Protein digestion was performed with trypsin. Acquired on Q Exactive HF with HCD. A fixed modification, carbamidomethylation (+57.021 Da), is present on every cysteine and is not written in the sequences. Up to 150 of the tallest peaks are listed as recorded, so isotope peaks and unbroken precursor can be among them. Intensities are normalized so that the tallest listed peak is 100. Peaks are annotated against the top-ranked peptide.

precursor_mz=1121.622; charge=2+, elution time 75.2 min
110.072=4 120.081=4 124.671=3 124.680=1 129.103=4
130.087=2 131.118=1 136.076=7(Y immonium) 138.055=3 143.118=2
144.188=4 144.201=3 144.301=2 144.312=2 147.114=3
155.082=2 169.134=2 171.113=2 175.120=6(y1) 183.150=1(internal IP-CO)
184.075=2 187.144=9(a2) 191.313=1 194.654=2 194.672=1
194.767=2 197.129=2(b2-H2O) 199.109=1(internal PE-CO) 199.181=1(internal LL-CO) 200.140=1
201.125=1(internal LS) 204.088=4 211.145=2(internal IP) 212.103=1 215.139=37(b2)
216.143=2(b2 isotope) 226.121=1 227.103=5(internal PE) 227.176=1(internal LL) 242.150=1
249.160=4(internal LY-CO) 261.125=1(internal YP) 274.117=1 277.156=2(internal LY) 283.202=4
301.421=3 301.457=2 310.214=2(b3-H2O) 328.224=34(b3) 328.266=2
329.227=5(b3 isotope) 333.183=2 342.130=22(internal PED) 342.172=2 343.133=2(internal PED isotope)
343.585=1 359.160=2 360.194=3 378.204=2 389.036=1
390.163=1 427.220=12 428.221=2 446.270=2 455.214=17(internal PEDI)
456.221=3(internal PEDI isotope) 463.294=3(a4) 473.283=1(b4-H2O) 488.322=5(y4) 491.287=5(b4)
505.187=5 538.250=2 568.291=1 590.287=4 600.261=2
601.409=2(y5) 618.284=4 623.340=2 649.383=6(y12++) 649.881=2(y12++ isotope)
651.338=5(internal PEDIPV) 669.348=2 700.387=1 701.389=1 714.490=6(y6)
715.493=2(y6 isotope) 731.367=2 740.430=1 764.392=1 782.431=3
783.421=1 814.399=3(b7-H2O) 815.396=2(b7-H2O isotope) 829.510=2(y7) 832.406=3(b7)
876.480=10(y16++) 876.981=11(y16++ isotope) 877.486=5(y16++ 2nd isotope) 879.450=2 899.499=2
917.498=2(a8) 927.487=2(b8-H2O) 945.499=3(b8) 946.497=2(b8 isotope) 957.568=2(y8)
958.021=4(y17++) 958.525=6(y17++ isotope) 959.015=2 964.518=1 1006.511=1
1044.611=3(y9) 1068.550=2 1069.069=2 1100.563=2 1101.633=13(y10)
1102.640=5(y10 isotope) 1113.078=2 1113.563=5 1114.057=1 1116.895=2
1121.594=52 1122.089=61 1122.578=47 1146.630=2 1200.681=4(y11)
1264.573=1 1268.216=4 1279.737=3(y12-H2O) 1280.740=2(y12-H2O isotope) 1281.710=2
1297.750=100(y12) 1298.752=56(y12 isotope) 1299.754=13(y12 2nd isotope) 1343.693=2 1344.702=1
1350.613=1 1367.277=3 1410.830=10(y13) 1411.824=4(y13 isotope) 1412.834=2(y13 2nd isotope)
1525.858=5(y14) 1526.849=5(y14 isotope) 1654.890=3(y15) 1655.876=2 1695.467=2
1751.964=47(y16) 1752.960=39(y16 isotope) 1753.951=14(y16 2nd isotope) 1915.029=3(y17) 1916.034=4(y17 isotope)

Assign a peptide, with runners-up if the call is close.
TLLYPEDIPVGSQDLLSLLR - firm

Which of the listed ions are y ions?
y1, y4, y5, y6, y7, y8, y9, y10, y11, y12, y13, y14, y15, y16 and y17.

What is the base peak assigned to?
m/z: 1297.750 | Ion: y12 | Description: the last 12 residues (PVGSQDLLSLLR), charge 1+

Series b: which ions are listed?
b2, b3, b4, b7 and b8.